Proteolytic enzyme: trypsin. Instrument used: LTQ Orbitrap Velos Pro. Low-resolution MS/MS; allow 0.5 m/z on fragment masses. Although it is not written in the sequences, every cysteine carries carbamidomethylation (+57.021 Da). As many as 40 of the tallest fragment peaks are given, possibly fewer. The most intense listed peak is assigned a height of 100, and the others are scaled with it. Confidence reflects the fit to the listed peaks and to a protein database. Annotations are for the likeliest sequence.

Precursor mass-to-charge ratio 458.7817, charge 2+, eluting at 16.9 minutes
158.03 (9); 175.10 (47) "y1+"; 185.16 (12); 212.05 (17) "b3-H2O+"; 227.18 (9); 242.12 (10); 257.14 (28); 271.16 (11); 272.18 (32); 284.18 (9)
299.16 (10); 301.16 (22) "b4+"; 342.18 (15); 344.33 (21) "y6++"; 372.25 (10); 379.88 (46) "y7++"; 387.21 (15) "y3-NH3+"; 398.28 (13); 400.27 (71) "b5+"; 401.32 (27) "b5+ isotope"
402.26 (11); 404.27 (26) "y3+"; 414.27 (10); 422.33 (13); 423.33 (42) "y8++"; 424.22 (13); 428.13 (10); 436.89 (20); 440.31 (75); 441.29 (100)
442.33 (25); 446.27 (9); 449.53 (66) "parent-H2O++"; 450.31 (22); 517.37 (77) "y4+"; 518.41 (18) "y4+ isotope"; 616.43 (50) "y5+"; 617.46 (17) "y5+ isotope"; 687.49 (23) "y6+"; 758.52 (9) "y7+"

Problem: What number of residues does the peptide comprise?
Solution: It has 9 residues.

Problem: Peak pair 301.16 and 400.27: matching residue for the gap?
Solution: For a gap of 99.11, the match is valine (V), with residue mass 99.07.

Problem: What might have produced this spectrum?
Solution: ASAAVITKR (99%)

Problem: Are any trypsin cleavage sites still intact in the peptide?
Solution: 1 missed, following K8.

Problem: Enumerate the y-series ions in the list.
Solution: y1, y3, y4, y5, y6, y7 and y8.

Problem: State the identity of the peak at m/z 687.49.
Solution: The peak at m/z 687.49 comes from y6+, that is, the last 6 residues (AVITKR), charge 1+.

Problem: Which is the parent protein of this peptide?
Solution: Uncharacterized HTH-type transcriptional regulator Rv2912c (Rv2912c, P9WMC7), residues 32 to 40.